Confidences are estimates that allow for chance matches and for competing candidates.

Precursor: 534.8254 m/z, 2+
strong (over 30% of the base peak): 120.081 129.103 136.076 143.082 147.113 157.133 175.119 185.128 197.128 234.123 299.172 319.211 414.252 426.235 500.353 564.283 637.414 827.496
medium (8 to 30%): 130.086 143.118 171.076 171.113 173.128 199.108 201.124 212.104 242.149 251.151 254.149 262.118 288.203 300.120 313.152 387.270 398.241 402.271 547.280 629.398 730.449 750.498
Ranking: {"AAVPTNIIAAK": 0.99}
Chemical formula: C48H85N13O14 | Intensity explained: 39% | Protein match: V-type proton ATPase subunit H (Atp6v1h, Q8BVE3) | Residues: 12-22 | Measured neutral mass: 1067.636 Da | Peptide ends: one end was not made by the enzyme
Annotation: {"y1-H2O": 129.103, "y8++": 414.252, "y8": 827.496, "b2": 143.082, "internal PTNI": 426.235, "y1": 147.113, "internal PTN": 313.152, "y1-NH3": 130.086, "b3": 242.149, "y2-NH3": 201.124, "y7": 730.449, "y4": 402.271, "y6": 629.398}

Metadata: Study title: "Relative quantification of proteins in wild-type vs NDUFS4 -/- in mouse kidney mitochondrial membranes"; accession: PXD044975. Taxonomy: Mus musculus. Experimental condition: material: kidney mitochondrial membranes; genotype: wild type; health: healthy; time: age 4-5 weeks. Enzymatic digestion was performed using trypsin. MS instrument: Q Exactive HF | fragmentation: HCD.